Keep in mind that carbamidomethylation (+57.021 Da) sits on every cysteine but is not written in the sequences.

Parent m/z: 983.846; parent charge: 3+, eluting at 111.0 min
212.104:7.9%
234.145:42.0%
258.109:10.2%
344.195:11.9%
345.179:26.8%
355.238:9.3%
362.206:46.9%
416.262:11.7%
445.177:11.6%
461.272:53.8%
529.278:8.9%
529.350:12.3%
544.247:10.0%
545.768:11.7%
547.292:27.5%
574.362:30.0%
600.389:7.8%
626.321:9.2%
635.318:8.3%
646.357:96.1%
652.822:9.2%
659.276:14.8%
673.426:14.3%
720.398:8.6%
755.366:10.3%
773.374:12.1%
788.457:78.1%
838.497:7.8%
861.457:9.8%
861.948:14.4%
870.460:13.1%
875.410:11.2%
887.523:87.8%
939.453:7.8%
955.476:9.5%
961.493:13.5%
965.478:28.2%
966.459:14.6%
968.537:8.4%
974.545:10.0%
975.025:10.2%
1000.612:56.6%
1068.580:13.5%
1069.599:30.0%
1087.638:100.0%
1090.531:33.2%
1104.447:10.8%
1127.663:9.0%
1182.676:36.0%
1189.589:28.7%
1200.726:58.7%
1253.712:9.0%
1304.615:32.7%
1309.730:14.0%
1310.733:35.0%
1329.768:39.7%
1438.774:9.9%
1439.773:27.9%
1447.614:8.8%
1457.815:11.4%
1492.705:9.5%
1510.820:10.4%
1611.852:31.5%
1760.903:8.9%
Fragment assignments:
| m/z | ion |
|---|---|
| 234.145 | y2 +SK |
| 362.206 | y3 +Q |
| 461.272 | y4 +V |
| 574.362 | y5 +L |
| 673.426 | y6 +V |
| 788.457 | y7 +D |
| 887.523 | y8 +V |
| 1000.612 | y9 +L |
| 1087.638 | y10 +S |
| 1200.726 | y11 +L |
| 1329.768 | y12 +E |
| 1457.815 | y13 +Q |
| 1760.903 | y16 +DST |
| 547.292 | b5 |
| 646.357 | b6 +V |
| 961.493 | b9 +PSM |
| 1090.531 | b10 +E |
| 545.768 | b10^2 |
| 1189.589 | b11 +V |
| 1304.615 | b12 +D |
| 652.822 | b12^2 |
| 1492.705 | b14 +ST |
| 875.410 | b16^2 +QE |
| 344.195 | y3-H2O |
| 345.179 | y3-NH3 |
| 720.398 | y13-H2O^2 |
| 529.278 | b5-H2O |
| 966.459 | b18-H2O^2 |
| 258.109 | int QE |
| 445.177 | int PSME |
| 544.247 | int PSMEV |
| 659.276 | int PSMEVD |
Call: VGFKDVPSMEVDSTQELSLVDVLVQSK, confident
Mods: none; Calculated mass: 2948.5053 Da; Explained intensity: 69%; Cleavages seen: 18 of 26; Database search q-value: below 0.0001; Protein match: Tyrosine--tRNA ligase 1 (tyrS1, P22326); Position in protein: 339-365; Order not shown by the fragments: V1-D5, P7-M9, S13-T14, S26-K27

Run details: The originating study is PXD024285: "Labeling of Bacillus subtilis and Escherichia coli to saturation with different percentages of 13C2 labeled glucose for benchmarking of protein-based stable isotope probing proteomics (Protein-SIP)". The study covers Escherichia coli and Bacillus subtilis subsp. subtilis 6051-HGW. Sample conditions: strain: ATCC 6051; material: cells; medium: Bacillus minimal medium with glucose; treatment: glucose-2-13C labeling; dose: 0% 13C2 glucose (natural abundance). Protein digestion was performed with trypsin. Spectra from Q Exactive Plus, fragmentation method HCD.